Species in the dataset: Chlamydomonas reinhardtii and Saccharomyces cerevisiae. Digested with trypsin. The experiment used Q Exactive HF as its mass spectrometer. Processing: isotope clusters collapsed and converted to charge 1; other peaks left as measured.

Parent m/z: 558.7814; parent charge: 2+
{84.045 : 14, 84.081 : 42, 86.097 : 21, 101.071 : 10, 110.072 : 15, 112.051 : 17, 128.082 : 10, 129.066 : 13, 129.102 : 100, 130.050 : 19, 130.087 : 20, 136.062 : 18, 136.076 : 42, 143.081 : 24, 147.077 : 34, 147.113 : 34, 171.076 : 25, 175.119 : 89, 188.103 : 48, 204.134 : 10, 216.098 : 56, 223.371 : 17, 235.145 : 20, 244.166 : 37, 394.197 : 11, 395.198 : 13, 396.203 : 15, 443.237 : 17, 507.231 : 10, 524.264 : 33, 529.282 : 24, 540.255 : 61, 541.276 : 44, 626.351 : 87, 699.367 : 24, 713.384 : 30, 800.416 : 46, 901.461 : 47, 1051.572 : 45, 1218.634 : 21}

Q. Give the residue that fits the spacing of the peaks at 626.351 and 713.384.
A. A residue mass of 87.032, that of serine (S), matches the observed gap of 87.033.

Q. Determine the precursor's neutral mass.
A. Neutral mass = 2 × (m/z − 1.00728) = 1115.548 Da.

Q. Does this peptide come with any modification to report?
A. The answer is no.

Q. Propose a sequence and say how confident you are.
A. NTTSSPPTSPK (0.99)

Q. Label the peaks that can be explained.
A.
129.102  y1-H2O
626.351  y6
216.098  b2
188.103  a2
901.461  y9
800.416  y8
84.081  K-NH3 immonium
244.166  y2
147.113  y1
713.384  y7
130.087  y1-NH3

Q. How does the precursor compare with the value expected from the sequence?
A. That is an error of +2.1 ppm, since the calculated m/z is 558.7802.